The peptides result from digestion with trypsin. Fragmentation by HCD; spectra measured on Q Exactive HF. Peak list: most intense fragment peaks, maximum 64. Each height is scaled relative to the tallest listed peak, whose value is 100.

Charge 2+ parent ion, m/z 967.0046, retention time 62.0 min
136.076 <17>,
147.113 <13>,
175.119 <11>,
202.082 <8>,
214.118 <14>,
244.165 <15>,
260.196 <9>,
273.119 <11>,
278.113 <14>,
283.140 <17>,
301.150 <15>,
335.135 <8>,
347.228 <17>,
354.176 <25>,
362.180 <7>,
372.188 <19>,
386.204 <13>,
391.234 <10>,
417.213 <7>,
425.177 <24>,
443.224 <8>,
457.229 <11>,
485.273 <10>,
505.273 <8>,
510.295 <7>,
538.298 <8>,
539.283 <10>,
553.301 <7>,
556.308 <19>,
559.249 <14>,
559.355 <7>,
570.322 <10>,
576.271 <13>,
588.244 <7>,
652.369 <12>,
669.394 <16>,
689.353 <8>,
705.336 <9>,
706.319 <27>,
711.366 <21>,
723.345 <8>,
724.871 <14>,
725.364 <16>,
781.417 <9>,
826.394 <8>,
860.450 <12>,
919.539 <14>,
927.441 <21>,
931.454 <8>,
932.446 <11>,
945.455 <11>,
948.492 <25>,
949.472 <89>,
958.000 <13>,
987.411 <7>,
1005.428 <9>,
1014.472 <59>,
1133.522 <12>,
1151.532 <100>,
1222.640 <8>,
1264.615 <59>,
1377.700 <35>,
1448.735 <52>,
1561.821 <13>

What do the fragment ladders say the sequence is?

A neutral mass of 1931.995 Da follows from the precursor at m/z 967.0046 with charge 2+.

Starting from water plus a proton (19.018), the y series reads from the C-terminus:
y1 147.113: +128.095 = K
y2 260.196: +113.083 = L/I
y3 347.228: +87.032 = S
y4 510.295: +163.067 = Y
y6 711.366: +201.071 = possibly N + S (order not shown)
y7 826.394: +115.028 = D
y8 927.441: +101.047 = T
y9 1014.472: +87.031 = S
y10 1151.532: +137.060 = H
y11 1264.615: +113.083 = L/I
y12 1377.700: +113.085 = L/I
y13 1448.735: +71.035 = A
y14 1561.821: +113.086 = L/I
Remaining mass between the last y ion and MH+: 371.18 = a gap, not read here

b ladder from the N-terminus, baseline proton = 1.007:
b2 214.118: +213.111 = possibly G + R, or N + V (order not shown)
b3 301.150: +87.032 = S
b4 372.188: +71.038 = A
b5 485.273: +113.085 = L/I
b6 556.308: +71.035 = A
b7 669.394: +113.086 = L/I
b9 919.539: +250.145 = possibly H + L/I (order not shown)
b ion 1222.640: +303.101 = a gap, not read here

Combined: (213.111 Da)SALALLHSTD(201.071 Da)YSLK. These steps give only the mass of each gap. L is written for L/I.

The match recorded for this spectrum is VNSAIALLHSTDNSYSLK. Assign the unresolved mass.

VN accounts for the 213.111 gap (calc. 213.111).
NS accounts for the 201.071 gap (calc. 201.075).
Peptide mass: 1931.995 Da (calculated).

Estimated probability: 99%
Annotation: {"136.08": "imm Y", "147.11": "y1", "202.08": "int. NS", "214.12": "b2", "260.20": "y2", "273.12": "int. NSA", "283.14": "b3-H2O", "301.15": "b3", "347.23": "y3", "354.18": "b4-H2O", "372.19": "b4", "386.20": "int. NSAI", "485.27": "b5", "510.30": "y4", "538.30": "b6-H2O", "539.28": "b6-NH3", "556.31": "b6", "576.27": "y10++", "652.37": "b7-NH3", "669.39": "b7", "689.35": "y12++", "711.37": "y6", "724.87": "y13++", "781.42": "y14++", "826.39": "y7", "860.45": "y16++", "919.54": "b9", "927.44": "y8", "958.00": "precursor-H2O++", "1014.47": "y9", "1133.52": "y10-H2O", "1151.53": "y10", "1222.64": "b12", "1264.62": "y11", "1377.70": "y12", "1448.74": "y13", "1561.82": "y14"}